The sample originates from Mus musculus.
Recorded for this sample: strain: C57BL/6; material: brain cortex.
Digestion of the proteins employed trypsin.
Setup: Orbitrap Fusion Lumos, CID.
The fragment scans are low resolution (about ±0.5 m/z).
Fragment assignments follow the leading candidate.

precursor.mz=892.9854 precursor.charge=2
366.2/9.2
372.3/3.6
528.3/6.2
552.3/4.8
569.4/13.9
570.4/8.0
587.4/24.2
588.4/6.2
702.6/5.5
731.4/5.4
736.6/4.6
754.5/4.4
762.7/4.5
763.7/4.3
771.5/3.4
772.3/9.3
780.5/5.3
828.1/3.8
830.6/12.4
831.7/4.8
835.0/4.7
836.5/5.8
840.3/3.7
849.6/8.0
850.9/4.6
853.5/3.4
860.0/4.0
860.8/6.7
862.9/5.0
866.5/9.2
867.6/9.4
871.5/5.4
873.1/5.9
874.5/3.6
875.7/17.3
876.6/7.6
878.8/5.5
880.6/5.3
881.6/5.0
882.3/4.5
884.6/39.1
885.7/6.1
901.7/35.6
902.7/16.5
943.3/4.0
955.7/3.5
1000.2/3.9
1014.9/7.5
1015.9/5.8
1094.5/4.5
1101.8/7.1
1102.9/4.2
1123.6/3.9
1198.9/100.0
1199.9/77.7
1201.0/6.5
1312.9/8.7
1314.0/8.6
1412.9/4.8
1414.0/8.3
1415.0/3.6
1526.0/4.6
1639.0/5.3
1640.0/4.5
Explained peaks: 702.6 (y6); 830.6 (y7 +Q); 901.7 (y8 +A); 1014.9 (y9 +L); 1101.8 (y10 +S); 1198.9 (y11 +P); 1312.9 (y12 +N); 1414.0 (y13 +T); 772.3 (y14++ +E); 372.3 (b3 +IEE); 587.4 (b5 +TN); 771.5 (b7 +PS); 955.7 (b9 +LA); 1412.9 (b13); 1639.0 (b15 +II); 569.4 (b5-H2O); 754.5 (b7-NH3); 866.5 (b8-H2O); 867.6 (b8-NH3); 588.4 (b5 M+1); 831.7 (y7 M+1); 902.7 (y8 M+1); 1015.9 (y9 M+1); 1102.9 (y10 M+1); 1199.9 (y11 M+1); 1314.0 (y12 M+1); 1415.0 (y13 M+1); 1640.0 (b15 M+1)
ID: IEETNPSLAQDTIIIK
Match confidence: very strong, 99%
PTMs: none
Formula: C78H133N19O28
Precursor mass error: -0.3 ppm
Explained intensity: 63%
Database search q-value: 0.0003
Source protein: Sacsin (Sacs, Q9JLC8)
Precursor neutral mass: 1783.956 Da
Order not shown by the fragments: I1-E2, D11-I13